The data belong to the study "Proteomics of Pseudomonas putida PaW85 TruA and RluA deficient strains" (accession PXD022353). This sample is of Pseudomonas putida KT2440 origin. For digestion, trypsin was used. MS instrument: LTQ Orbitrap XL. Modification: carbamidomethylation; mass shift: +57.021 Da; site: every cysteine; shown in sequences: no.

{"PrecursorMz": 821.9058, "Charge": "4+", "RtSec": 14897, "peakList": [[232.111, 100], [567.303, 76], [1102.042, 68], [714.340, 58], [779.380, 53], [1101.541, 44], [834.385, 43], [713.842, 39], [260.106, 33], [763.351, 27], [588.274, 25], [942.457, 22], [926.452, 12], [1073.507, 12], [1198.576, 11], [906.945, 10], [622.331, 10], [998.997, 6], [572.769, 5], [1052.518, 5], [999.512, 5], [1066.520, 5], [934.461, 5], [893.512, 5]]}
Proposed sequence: TQKSTEEIEELIASLQHGTQQVANAMQGSR (0.60)
Observed mass: 3283.594 Da
Annotation: 763.351 [y7], 834.385 [y8], 906.945 [y17²⁺], 942.457 [y18²⁺], 998.997 [y19²⁺], 588.274 [b10²⁺]